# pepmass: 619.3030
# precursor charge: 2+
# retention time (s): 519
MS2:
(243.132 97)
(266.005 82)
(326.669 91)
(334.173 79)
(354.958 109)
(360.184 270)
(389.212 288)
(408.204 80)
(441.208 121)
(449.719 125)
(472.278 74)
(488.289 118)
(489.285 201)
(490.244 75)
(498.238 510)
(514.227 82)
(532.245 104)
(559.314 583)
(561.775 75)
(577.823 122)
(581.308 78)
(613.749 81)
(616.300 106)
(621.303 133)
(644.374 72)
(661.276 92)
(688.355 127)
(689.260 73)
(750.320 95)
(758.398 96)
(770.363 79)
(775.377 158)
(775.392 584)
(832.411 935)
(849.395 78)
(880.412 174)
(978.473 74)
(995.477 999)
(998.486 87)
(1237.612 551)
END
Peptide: ELYGSEAVRTP(ox)
Estimated probability: 65%
Also possible: none found
Measured neutral mass: 1236.591 Da
Matched peaks: 243.13 b2, 334.17 internal LYG, 389.21 y3, 408.20 y8-17^2, 488.29 y4, 498.24 y9^2, 532.25 b5-18, 559.31 y5, 661.28 b6-18, 688.36 y6, 750.32 b7, 775.39 y7, 832.41 y8, 849.40 b8, 995.48 y9

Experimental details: Proteolysis: trypsin. How were the spectra acquired? On timsTOF Pro, using CID.